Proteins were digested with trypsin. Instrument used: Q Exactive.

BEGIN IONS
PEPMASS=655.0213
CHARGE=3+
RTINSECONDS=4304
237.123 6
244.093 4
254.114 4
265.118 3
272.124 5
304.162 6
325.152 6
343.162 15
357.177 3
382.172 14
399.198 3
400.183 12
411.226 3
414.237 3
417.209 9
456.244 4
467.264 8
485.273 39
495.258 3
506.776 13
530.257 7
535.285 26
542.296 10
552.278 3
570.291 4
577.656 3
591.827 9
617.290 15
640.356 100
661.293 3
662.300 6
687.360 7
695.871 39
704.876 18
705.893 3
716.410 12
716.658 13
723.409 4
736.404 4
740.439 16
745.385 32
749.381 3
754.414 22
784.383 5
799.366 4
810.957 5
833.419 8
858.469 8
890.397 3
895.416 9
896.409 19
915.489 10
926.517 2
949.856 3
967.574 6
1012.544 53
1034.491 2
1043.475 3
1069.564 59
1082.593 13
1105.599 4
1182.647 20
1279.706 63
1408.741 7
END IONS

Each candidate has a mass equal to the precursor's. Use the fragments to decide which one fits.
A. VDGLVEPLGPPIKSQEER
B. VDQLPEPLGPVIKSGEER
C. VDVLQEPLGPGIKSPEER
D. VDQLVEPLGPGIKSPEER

D. Matched b and y ions per candidate: 3 for A, 6 for B, 17 for C and 21 for D.

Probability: 99%
Fragment annotation: 244.093: internal DQ, 304.162: y2, 325.152: b3-H2O, 343.162: b3, 357.177: internal DQL, 456.244: b4, 506.776: y9 2+, 530.257: y4, 535.285: y10 2+, 591.827: y11 2+, 617.290: y5, 640.356: y12 2+, 695.871: y13-H2O 2+, 704.876: y13 2+, 745.385: y6, 754.414: y14 2+, 810.957: y15 2+, 858.469: y7, 915.489: y8, 1012.544: y9, 1069.564: y10, 1105.599: b11, 1182.647: y11, 1279.706: y12, 1408.741: y13